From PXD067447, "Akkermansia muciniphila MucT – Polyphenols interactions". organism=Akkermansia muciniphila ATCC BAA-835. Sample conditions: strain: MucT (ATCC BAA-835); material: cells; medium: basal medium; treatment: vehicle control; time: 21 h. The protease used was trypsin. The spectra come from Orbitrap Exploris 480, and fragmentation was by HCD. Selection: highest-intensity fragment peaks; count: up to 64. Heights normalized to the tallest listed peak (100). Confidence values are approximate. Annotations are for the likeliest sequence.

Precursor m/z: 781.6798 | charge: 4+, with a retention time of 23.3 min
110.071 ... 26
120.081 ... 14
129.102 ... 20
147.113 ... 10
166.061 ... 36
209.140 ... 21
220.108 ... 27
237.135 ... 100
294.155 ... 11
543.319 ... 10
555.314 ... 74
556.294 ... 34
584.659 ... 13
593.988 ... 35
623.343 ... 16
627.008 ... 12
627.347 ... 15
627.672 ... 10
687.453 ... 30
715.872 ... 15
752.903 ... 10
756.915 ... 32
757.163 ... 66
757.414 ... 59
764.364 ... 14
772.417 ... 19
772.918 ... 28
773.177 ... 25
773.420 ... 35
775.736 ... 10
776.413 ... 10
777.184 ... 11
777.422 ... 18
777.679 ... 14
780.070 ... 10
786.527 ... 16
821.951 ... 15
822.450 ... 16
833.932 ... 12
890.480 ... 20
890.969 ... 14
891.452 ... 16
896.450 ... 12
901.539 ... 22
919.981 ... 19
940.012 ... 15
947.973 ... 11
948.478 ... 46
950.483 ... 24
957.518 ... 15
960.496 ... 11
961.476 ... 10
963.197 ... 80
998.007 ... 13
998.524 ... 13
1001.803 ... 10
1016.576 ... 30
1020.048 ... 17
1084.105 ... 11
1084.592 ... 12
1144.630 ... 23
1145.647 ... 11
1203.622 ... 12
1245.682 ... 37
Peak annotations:
147.11,y1+ +K
687.45,y6+
786.53,y7+ +V
901.54,y8+ +D
1016.58,y9+ +D
1144.63,y10+ +Q
1245.68,y11+ +T
623.34,y11++
919.98,y16++
1020.05,y18++ +SL
1084.11,y19++ +K
963.20,y27+++
756.92,y28++++ +H
237.14,b2+ +VH
294.16,b3+ +G
957.52,b10+
543.32,b11++ +K
776.41,b15++
833.93,b16++ +D
556.29,b16+++
890.48,b17++ +I
593.99,b17+++
940.01,b18++ +V
627.01,b18+++
780.07,b22+++
129.10,y1-H2O+
209.14,a2+
777.18,precursor-H2O++++
777.42,precursor-NH3++++
110.07,Imm-H
627.35,b18+++ isotope
757.16,y28++++ isotope
757.41,y28++++ 2nd isotope
777.68,precursor-NH3++++ isotope
Best candidate: VHGGALALTHKSLHEDIVTQDDVSIRIAK
How sure: 0.99
Formula: C136H227N41O43
Monoisotopic mass: 3122.6836 Da
Precursor error: +2.1 ppm
Matched intensity: 60%
Bond coverage: 16 of 28
From protein: Transcriptional regulator, DeoR family (Amuc_0468, B2UNT6)
Precursor neutral mass: 3122.690 Da
Order not shown by the fragments: G4-H10, S12-L13, H14-E15, S24-A28